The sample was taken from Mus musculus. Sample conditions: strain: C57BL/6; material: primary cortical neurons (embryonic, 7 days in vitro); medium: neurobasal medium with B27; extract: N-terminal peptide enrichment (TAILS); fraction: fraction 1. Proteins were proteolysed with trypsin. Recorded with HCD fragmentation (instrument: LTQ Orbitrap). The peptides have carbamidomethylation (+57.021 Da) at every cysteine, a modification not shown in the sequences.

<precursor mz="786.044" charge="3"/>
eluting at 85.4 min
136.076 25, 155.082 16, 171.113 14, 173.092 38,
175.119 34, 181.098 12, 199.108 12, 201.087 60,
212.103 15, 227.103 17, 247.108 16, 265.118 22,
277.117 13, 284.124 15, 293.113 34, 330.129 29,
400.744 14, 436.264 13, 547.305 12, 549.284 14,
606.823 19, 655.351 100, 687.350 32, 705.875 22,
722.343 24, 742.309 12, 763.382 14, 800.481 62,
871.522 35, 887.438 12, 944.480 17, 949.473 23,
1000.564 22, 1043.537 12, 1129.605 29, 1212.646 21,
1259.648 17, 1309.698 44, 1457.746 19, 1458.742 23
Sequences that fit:
* AEEYEFLTPM[Oxidation]EEAPK[Dimethyl]GMLAR, 40%
Fragment matches: 136.076 [immonium Y] | 171.113 [internal-TP-CO] | 173.092 [a2] | 175.119 [y1] | 181.098 [internal-TP-H2O] | 199.108 [internal-TP] | 201.087 [b2] | 265.118 [internal-EY-CO] | 277.117 [internal-EF] | 293.113 [internal-EY] | 330.129 [b3] | 400.744 [y7^2+] | 436.264 [y8^2+] | 547.305 [y5] | 655.351 [y12-CH4SO^2+] | 687.350 [y12^2+] | 800.481 [y7] | 871.522 [y8] | 1000.564 [y9] | 1129.605 [y10] | 1212.646 [y11-CH4SO] | 1309.698 [y12-CH4SO]